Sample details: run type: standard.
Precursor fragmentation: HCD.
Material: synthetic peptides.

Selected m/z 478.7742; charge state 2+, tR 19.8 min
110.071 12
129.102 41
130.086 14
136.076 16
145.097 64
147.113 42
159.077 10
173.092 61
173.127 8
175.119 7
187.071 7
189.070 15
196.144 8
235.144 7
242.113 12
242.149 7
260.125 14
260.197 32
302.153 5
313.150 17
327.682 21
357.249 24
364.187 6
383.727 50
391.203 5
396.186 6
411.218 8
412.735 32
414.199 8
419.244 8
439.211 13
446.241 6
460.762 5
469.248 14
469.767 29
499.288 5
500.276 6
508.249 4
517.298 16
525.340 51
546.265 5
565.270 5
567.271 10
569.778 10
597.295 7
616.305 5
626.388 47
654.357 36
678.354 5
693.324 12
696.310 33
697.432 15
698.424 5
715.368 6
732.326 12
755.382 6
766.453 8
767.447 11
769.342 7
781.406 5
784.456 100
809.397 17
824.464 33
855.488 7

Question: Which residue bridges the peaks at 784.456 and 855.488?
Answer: The two peaks differ by 71.032; this matches alanine (A), residue mass 71.037.

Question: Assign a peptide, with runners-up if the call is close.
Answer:
* TASATPAPLK 0.99

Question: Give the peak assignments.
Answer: 129.10 y1-H2O, 130.09 y1-NH3, 145.10 a2, 147.11 y1, 159.08 internal AS, 173.09 b2, 242.11 b3-H2O, 260.13 b3, 260.20 y2, 313.15 b4-H2O, 357.25 y3, 383.73 y8-H2O^2+, 414.20 b5-H2O, 419.24 y9-H2O^2+, 469.77 precursor-H2O^2+, 525.34 y5, 626.39 y6, 766.45 y8-H2O, 784.46 y8, 855.49 y9